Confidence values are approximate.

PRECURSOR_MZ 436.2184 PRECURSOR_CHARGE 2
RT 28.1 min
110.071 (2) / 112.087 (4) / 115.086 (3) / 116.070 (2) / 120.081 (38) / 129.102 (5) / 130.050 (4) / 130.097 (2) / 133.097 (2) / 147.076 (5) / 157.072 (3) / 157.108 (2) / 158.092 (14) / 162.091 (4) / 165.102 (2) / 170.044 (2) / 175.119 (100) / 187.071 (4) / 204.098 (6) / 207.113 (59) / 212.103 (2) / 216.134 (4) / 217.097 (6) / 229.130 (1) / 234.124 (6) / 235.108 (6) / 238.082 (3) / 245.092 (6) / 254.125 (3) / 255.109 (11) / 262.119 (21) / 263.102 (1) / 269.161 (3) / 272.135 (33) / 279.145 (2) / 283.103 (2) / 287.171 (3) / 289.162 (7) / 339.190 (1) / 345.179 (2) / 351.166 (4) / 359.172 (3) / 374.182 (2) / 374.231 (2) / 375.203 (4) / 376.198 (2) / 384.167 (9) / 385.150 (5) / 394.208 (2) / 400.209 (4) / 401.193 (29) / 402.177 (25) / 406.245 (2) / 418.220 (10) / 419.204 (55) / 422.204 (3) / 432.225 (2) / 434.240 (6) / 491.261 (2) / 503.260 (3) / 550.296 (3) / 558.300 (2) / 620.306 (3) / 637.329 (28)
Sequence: SFSKAFGQ
ID confidence: 99%
Calculated mass: 870.4236 Da; Backbone bonds with an ion: 6 of 7; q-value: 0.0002; Source protein: Nucleolar RNA helicase 2 (DDX21, Q9NR30); Position in protein: 776-783; Precursor neutral mass: 870.422 Da; Residues the ladder does not order: S1-F2
Fragment ions: 120.081 (imm. F), 130.050 (y1-17), 147.076 (y1), 187.071 (y2-17), 204.098 (y2), 207.113 (a2), 217.097 (b2-18), 235.108 (b2), 269.161 (int(SKA-18)), 287.171 (int(SKA)), 351.166 (y3), 422.204 (y4), 432.225 (b4-18), 434.240 (int(FSKA)), 503.260 (b5-18), 550.296 (y5), 620.306 (y6-17), 637.329 (y6)

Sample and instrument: Organism: Homo sapiens. Sample conditions: strain: HAP1; material: cells; genotype: ADO knockout, transfected with JUNB-FLAG plasmid; health: chronic myelogenous leukemia derived cell line; treatment: non-targeting control siRNA; dose: 25 nM siRNA; medium: IMDM; extract: JUNB-FLAG immunoprecipitation (Flag-Trap), Arg-C digest. Instrument: Orbitrap Eclipse (fragmentation by HCD).